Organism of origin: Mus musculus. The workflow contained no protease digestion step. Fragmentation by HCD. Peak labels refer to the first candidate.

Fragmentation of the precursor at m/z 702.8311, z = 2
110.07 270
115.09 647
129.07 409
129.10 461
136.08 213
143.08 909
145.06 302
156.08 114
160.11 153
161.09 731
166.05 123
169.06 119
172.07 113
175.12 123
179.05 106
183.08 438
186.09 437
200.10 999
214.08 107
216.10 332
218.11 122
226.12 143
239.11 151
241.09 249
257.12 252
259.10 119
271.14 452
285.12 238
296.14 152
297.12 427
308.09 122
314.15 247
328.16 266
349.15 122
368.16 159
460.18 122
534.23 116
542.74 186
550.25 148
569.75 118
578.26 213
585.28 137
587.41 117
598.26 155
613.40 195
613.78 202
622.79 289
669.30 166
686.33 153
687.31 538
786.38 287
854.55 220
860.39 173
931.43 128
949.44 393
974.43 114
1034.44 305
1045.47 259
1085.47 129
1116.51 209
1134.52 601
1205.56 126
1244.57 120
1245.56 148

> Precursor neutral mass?
Result 1403.648 Da; calc: (m/z − 1.00728) × 2.

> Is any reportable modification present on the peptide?
None to report.

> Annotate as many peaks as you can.
161.09 y2 | 218.11 y3 | 550.25 y7 | 687.31 y8 | 786.38 y9 | 949.44 y10 | 1134.52 y12 | 143.08 b2 | 271.14 b3 | 328.16 b4 | 1244.57 b13 | 622.79 b13++ | 200.10 y3-H2O | 669.30 y8-H2O | 931.43 y10-H2O | 1116.51 y12-H2O | 613.78 b13-H2O++ | 115.09 a2 | 129.07 int GA | 145.06 int GS | 186.09 int QG | 216.10 int SGA | 239.11 int HT | 257.12 int AQG | 296.14 int HTG | 314.15 int QGQ | 349.15 int GQY | 110.07 H immonium | 136.08 Y immonium | 1245.56 b13 M+1

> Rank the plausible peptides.
AAQGQYVHTGSSGAA
Certainty: 99%

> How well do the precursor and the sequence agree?
Referenced to the computed m/z of 702.8288, the error is +3.3 ppm.

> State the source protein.
Fructose-bisphosphate aldolase B (Aldob, Q91Y97), residues 338 to 352.

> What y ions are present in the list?
y2, y3, y7, y8, y9, y10 and y12.

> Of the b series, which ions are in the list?
b2, b3, b4 and b13.